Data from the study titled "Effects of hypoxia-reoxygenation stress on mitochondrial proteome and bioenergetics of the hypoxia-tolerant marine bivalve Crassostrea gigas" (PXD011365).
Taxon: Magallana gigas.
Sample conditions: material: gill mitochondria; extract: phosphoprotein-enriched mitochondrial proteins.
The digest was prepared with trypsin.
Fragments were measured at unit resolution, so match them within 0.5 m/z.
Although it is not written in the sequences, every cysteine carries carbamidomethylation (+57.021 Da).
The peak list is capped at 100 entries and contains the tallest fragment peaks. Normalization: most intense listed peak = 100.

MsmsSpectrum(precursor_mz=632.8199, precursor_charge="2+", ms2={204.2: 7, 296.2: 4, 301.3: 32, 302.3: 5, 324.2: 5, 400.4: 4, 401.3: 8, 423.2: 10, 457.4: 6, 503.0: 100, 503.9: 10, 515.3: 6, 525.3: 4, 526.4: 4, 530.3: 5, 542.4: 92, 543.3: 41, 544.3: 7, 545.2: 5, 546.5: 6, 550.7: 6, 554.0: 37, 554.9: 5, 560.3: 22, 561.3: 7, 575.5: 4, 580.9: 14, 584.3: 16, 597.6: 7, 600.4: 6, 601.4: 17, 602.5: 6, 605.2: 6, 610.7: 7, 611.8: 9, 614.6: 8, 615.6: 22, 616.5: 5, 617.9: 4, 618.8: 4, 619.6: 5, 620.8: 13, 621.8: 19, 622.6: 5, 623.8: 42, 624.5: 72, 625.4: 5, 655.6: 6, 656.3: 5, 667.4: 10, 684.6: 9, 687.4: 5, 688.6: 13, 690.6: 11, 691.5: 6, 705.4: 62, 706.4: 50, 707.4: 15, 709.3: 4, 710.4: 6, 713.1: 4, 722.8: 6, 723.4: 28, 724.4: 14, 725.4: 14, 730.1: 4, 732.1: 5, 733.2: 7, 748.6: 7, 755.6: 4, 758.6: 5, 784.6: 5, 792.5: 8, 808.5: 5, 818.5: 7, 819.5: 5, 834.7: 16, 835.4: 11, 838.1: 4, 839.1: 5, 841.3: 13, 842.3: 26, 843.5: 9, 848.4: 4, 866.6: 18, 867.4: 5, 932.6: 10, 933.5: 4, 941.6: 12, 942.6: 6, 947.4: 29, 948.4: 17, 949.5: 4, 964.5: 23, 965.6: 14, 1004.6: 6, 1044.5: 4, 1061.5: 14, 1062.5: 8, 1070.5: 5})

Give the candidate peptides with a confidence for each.
CYVSANIGVPGK 99%

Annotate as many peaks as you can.
y2	204.2
y3	301.3
y4	400.4
y5	457.4
y7	684.6
y8	755.6
y9	842.3
y10	941.6
b2	324.2
b3	423.2
b7	808.5
b9	964.5
b10	1061.5
b8-NH3	848.4
b9-NH3	947.4
b10-NH3	1044.5
a2	296.2
y7-NH3 or a6	667.4
precursor-H2O++	623.8
y9 13C	843.5
y10 13C	942.6
b9-NH3 13C	948.4
b9 13C	965.6
b10 13C	1062.5

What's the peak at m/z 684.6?
That's y7 at m/z 684.6, in other words the last 7 residues (NIGVPGK), charge 1+.